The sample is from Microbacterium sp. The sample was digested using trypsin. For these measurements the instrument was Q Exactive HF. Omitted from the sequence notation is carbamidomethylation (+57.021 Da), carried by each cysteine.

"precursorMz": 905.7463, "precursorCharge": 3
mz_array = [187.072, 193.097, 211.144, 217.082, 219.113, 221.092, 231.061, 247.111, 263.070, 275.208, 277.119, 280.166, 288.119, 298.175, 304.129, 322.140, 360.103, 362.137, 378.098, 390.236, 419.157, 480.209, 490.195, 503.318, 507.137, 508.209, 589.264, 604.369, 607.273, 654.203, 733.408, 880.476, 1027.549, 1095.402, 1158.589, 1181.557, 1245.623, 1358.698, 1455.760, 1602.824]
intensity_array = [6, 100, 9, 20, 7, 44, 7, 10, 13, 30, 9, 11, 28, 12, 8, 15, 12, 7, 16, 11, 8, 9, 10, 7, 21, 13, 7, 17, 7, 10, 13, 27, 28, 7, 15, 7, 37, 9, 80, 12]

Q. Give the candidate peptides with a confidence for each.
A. GYTDAVM(+15.99)DDEFPLSMFFETLDKK (99%)

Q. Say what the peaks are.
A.
  193.10 a(2)
  1455.76 y(12)
  221.09 b(2)
  1245.62 y(10)
  275.21 y(2)
  288.12 int TDA
  1027.55 y(8)
  880.48 y(7)
  507.14 int M(+15.99)DDE
  217.08 int TD
  604.37 y(5)
  378.10 int M(+15.99)DD
  322.14 b(3)
  1158.59 y(9)
  263.07 int M(+15.99)D
  508.21 b(5)
  733.41 y(6)
  1602.82 y(13)
  298.18 int PLS
  360.10 int DDE
  280.17 int PLS-H2O
  390.24 y(3)
  490.20 b(5)-H2O
  247.11 int VM(+15.99)
  480.21 a(5)
  1358.70 y(11)
  211.14 int PL
  277.12 int EF
  419.16 b(4)-H2O
  304.13 b(3)-H2O
  362.14 int VM(+15.99)D
  231.06 int DD
  589.26 b(6)-H2O
  1095.40 b(10)-H2O
  503.32 y(4)
  607.27 b(6)
  187.07 int DA

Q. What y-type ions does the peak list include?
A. y2, y3, y4, y5, y6, y7, y8, y9, y10, y11, y12 and y13.

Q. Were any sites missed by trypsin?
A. The peptide has 1, after K22.

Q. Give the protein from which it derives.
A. DUF6421 family protein (NMQ05_14960, A0ACD4B4T4, Microbacterium maritypicum), residues 441 to 463; it is shared, with other genes numbering 3.

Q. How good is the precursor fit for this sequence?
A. The calculated m/z is 905.7450, so the error is +1.4 ppm.